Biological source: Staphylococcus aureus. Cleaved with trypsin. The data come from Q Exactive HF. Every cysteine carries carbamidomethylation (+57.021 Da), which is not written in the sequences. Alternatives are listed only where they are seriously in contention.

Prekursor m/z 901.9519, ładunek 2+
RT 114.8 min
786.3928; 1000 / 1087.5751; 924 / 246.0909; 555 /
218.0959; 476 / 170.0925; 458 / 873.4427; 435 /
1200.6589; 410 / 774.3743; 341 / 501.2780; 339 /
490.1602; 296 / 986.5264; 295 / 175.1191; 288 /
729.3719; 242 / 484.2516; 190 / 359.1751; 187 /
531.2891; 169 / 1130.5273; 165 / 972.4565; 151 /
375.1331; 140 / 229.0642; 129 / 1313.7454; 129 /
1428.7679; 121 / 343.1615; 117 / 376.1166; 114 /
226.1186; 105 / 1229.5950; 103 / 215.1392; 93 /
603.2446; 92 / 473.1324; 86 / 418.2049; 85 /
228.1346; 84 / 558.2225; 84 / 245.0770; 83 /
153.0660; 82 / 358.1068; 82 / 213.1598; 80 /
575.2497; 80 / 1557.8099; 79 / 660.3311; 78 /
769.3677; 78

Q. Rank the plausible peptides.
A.
1) NMEDLITLVNELNER (99%)

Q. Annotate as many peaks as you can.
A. y(1) (175.1191); internal-LV (213.1598); internal-IT (215.1392); a(2) (218.0959); internal-LN (228.1346); b(2)-NH3 (229.0642); internal-ED (245.0770); b(2) (246.0909); internal-VNE (343.1615); b(3)-NH3 (358.1068); b(3) (375.1331); internal-MED (376.1166); y(3) (418.2049); b(4)-NH3 (473.1324); b(4) (490.1602); y(4) (531.2891); a(5) (575.2497); b(5) (603.2446); y(5) (660.3311); y(6) (774.3743); y(7) (873.4427); y(8) (986.5264); y(9) (1087.5751); y(10) (1200.6589); y(11) (1313.7454); y(12) (1428.7679); y(13) (1557.8099)
Likely interfering peptide: NMITGAAQMDGGILVVSAADGPMPQTR, 3+, precursor 901.11. Ions: b(3) (359.1751); y(4) (501.2780); y(6) (729.3719); y(7) (786.3928); y(9) (972.4565); y(11) (1130.5273); y(12) (1229.5950)